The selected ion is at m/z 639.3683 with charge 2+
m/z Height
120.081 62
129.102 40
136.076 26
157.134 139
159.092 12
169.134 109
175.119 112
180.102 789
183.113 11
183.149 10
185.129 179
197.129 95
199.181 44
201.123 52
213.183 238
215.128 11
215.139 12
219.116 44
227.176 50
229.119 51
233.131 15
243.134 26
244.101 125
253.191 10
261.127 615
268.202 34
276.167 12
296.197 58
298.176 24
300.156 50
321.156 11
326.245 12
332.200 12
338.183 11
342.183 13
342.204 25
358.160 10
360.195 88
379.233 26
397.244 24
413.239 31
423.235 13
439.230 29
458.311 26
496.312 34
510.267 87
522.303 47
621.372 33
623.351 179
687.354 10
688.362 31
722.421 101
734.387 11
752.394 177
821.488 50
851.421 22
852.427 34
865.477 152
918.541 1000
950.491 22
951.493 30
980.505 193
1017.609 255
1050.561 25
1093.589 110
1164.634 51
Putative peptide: LM(ox)VPVTVVFTR
Assignment confidence: 99%
Formula: C59H100N14O15S; Error: +0.6 ppm; Bond coverage: 9 of 10; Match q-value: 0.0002; Protein match: GPI-anchor transamidase component PIGS (PIGS, Q96S52); Position in protein: 61-71; Neutral mass: 1276.722 Da
Marked peaks: 175.12 (y1), 276.17 (y2), 423.24 (y3), 522.30 (y4), 621.37 (y5), 722.42 (y6), 821.49 (y7), 918.54 (y8), 1017.61 (y9), 261.13 (b2), 360.20 (b3), 197.13 (b2-CH4SO), 296.20 (b3-CH4SO), 342.18 (b3-H2O), 233.13 (a2), 332.20 (a3), 183.11 (internal-VT-H2O), 201.12 (internal-VT), 298.18 (internal-PVT), 397.24 (internal-VPVT), 496.31 (internal-PVTVV), 120.08 (Imm-F)

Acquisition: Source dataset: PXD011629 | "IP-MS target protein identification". Conditions of this sample: material: SDS-PAGE gel band of immunoprecipitate; treatment: immunoprecipitation with monoclonal antibody; extract: antibody pull-down, in-gel digest. For digestion, trypsin was used. Fragmented by HCD.